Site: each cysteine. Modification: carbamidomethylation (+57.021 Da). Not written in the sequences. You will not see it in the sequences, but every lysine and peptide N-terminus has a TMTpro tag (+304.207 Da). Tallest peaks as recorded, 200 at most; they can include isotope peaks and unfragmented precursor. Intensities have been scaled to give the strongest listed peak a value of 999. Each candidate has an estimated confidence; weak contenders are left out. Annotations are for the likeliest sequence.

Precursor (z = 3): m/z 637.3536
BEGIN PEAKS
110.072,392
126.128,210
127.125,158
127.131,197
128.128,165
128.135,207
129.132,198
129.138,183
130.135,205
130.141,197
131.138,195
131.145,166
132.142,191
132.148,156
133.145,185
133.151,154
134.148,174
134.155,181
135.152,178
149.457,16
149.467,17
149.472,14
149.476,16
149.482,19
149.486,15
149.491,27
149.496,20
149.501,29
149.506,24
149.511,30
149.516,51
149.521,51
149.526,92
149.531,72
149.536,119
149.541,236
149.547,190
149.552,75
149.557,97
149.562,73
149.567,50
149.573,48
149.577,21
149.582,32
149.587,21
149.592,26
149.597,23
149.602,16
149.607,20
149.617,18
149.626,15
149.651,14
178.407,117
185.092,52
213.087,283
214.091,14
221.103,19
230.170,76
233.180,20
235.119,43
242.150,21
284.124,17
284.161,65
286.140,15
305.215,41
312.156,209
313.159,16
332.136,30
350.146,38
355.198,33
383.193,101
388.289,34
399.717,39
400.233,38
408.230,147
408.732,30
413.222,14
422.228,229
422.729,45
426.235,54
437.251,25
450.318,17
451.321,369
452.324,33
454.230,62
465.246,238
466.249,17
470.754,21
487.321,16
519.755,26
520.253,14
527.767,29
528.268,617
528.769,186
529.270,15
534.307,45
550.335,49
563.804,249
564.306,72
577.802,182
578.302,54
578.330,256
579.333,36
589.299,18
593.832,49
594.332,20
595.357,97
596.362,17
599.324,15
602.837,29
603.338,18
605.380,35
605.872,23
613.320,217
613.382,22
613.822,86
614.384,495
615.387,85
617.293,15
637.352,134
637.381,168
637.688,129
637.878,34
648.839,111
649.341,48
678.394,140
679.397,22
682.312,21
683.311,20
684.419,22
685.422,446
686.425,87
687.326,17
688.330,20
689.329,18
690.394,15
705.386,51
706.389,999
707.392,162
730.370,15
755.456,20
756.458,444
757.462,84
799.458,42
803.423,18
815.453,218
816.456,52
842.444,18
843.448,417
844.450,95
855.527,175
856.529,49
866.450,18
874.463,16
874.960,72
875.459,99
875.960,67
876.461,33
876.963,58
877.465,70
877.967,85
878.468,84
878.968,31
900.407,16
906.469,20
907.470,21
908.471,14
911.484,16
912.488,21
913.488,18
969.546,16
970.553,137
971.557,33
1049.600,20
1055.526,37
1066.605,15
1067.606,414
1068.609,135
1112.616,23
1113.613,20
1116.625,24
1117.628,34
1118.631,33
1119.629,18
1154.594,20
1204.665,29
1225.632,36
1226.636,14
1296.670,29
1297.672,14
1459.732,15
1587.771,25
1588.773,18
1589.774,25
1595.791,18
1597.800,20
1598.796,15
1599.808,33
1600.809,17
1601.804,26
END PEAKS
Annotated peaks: 451.321 y1 +K, 614.384 y2 +Y, 685.422 y3 +A, 756.458 y4 +A, 855.527 y5 +V, 970.553 y6 +D, 1067.606 y7 +P, 534.307 y7^2+, 1204.665 y8 +H, 602.837 y8^2+, 465.246 b1 +C, 578.330 b2 +L, 706.389 b3 +Q, 843.448 b4 +H, 422.228 b4^2+, 470.754 b5^2+ +P, 1055.526 b6 +D, 528.268 b6^2+, 1154.594 b7 +V, 577.802 b7^2+, 1225.632 b8 +A, 613.320 b8^2+, 1296.670 b9 +A, 648.839 b9^2+, 1459.732 b10 +Y, 730.370 b10^2+, 1049.600 y7-H2O, 593.832 y8-H2O^2+, 413.222 b4-H2O^2+, 519.755 b6-NH3^2+, 437.251 a1, 550.335 a2, 678.394 a3, 815.453 a4, 637.352 precursor^3+, 185.092 internal PD-CO, 213.087 internal PD, 235.119 internal HP, 242.150 internal LQ, 286.140 internal DVA, 312.156 internal PDV, 350.146 internal HPD, 383.193 internal PDVA, 454.230 internal PDVAA, 617.293 internal PDVAAY, 110.072 immonium H, 305.215 tag ion, 126.128 reporter ion, 127.125 reporter ion, 127.131 reporter ion, 128.128 reporter ion, 128.135 reporter ion, 129.132 reporter ion, 129.138 reporter ion, 130.135 reporter ion, 130.141 reporter ion, 131.138 reporter ion, 131.145 reporter ion, 132.142 reporter ion, 132.148 reporter ion, 133.145 reporter ion, 133.151 reporter ion, 134.148 reporter ion, 134.155 reporter ion, 135.152 reporter ion, 214.091 internal PD isotope, 313.159 internal PDV isotope, 422.729 b4^2+ isotope, 452.324 y1 isotope, 466.249 b1 isotope, 520.253 b6-NH3^2+ isotope, 528.769 b6^2+ isotope, 529.270 b6^2+ 2nd isotope, 578.302 b7^2+ isotope, 579.333 b2 isotope, 594.332 y8-H2O^2+ isotope, 603.338 y8^2+ isotope, 613.822 b8^2+ isotope, 615.387 y2 isotope, 637.688 precursor^3+ isotope, 649.341 b9^2+ isotope, 679.397 a3 isotope, 686.425 y3 isotope, 707.392 b3 isotope, 757.462 y4 isotope, 816.456 a4 isotope, 844.450 b4 isotope, 856.529 y5 isotope, 971.557 y6 isotope, 1068.609 y7 isotope, 1226.636 b8 isotope, 1297.672 b9 isotope
Best match: CLQHPDVAAYK (confidence 99%)
Modifications: only the fixed ones
Calculated monoisotopic mass: 1909.0377 Da
Mass error: +0.7 ppm
Intensity explained: 74%
Bonds covered: 10 of 10
Taxon: Homo sapiens
Peptide ends: one end was not made by the enzyme
Order not fixed by the main ion series: none

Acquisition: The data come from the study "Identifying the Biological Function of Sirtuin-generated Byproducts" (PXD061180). The sample was taken from Homo sapiens. The protease here was trypsin. Spectra were recorded on Orbitrap Fusion Lumos using HCD fragmentation.